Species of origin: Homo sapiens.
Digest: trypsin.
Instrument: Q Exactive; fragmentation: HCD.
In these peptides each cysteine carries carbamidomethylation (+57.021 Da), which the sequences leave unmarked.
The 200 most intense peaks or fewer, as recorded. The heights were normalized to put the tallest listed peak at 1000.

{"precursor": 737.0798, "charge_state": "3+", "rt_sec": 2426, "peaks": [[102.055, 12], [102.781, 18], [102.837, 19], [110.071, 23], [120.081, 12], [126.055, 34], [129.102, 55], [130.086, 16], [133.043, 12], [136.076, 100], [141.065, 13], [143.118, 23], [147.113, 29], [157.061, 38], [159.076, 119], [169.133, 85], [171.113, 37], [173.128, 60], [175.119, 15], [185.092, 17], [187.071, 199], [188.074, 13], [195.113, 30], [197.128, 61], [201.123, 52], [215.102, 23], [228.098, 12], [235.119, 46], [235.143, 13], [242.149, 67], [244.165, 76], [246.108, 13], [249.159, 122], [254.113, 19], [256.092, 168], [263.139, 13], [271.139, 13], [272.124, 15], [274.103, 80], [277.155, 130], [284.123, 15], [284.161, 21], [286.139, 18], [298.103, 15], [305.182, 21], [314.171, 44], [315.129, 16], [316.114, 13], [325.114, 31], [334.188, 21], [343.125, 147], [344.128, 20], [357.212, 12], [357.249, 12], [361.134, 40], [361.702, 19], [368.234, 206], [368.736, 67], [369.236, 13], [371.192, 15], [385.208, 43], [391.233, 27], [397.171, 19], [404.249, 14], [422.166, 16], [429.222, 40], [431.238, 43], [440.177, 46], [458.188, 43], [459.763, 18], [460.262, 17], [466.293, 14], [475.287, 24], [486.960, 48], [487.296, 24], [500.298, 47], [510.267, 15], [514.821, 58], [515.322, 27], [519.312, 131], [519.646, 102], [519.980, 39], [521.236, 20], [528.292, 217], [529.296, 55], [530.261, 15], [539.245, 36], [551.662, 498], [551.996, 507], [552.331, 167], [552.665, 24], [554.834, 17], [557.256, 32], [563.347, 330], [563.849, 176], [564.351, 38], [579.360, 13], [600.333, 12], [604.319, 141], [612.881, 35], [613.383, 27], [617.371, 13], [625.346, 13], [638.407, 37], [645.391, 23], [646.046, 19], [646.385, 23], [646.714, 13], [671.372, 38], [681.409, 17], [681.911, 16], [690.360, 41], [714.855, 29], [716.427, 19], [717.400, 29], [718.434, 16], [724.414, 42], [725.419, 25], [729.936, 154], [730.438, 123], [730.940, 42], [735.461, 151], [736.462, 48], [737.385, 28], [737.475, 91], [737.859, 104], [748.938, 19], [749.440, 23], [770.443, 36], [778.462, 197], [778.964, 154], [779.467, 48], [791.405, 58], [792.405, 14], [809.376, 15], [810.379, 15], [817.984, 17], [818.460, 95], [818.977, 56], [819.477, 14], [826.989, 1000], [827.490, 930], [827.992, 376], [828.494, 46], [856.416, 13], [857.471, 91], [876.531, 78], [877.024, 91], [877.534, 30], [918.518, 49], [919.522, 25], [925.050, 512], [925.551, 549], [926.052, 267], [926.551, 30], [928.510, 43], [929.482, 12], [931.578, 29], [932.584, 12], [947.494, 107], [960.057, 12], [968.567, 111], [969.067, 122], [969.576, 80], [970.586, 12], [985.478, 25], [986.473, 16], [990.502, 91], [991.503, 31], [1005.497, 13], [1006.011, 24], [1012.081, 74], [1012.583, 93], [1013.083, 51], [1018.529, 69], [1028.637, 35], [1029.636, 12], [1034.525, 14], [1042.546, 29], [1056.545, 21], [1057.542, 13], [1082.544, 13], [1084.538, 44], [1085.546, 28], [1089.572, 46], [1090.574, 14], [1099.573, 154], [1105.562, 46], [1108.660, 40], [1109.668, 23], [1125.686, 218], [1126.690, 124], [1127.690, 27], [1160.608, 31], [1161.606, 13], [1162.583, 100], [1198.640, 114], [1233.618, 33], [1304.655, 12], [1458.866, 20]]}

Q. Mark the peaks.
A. 175.119 y1 +R | 638.407 y5 | 735.461 y6 +P | 368.234 y6++ | 931.578 y8 +PV | 466.293 y8++ | 1028.637 y9 +P | 514.821 y9++ | 1125.686 y10 +P | 563.347 y10++ | 612.881 y11++ +V | 681.409 y12++ +H | 1458.866 y13 +P | 729.936 y13++ | 778.462 y14++ +P | 826.989 y15++ +P | 876.531 y16++ +V | 925.050 y17++ +P | 968.567 y18++ +S | 646.046 y18+++ | 1012.081 y19++ +S | 187.071 b2 +DA | 274.103 b3 +S | 361.134 b4 +S | 458.188 b5 +P | 557.256 b6 +V | 985.478 b10 | 1084.538 b11 +V | 718.434 y6-NH3 | 1108.660 y10-NH3 | 554.834 y10-NH3++ | 960.057 y18-NH3++ | 256.092 b3-H2O | 343.125 b4-H2O | 440.177 b5-H2O | 539.245 b6-H2O | 159.076 a2 | 246.108 a3 | 1056.545 a11 | 169.133 internal-PV-CO | 185.092 internal-SP | 195.113 internal-PP | 197.128 internal-PV | 235.119 internal-PH | 254.113 internal-SSP-H2O | 272.124 internal-SSP | 284.161 internal-SPV | 334.188 internal-PHV | 371.192 internal-SSPV | 391.233 internal-PVPP | 429.222 internal-PPPH | 431.238 internal-PPHV | 528.292 internal-PPPHV | 625.346 internal-PVPPPH | 110.071 H immonium | 188.074 b2 isotope | 344.128 b4-H2O isotope | 368.736 y6++ isotope | 369.236 y6++ 2nd isotope | 515.322 y9++ isotope | 529.296 internal-PPPHV isotope | 563.849 y10++ isotope | 564.351 y10++ 2nd isotope | 613.383 y11++ isotope | 646.385 y18+++ isotope | 646.714 y18+++ 2nd isotope | 681.911 y12++ isotope | 730.438 y13++ isotope | 730.940 y13++ 2nd isotope | 736.462 y6 isotope | 778.964 y14++ isotope | 779.467 y14++ 2nd isotope | 827.490 y15++ isotope | 827.992 y15++ 2nd isotope | 828.494 y15++ 3rd isotope | 925.551 y17++ isotope | 926.052 y17++ 2nd isotope | 926.551 y17++ 3rd isotope | 932.584 y8 isotope | 969.067 y18++ isotope | 969.576 y18++ 2nd isotope | 986.473 b10 isotope | 1012.583 y19++ isotope | 1013.083 y19++ 2nd isotope | 1029.636 y9 isotope | 1057.542 a11 isotope | 1085.546 b11 isotope | 1109.668 y10-NH3 isotope | 1126.690 y10 isotope | 1127.690 y10 2nd isotope

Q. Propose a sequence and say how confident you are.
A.
1. DASSPVPPPHVPPPVPPLRPR: very high
Probably mixed in: IYVGNASVAQDIPK, 2+, precursor 737.90. Ions: 147.113 y1 | 244.165 y2 | 277.155 b2 | 357.249 y3 | 600.333 y5 | 671.372 y6 | 770.443 y7 | 857.471 y8 | 928.510 y9 | 1042.546 y10 | 1099.573 y11 | 1198.640 y12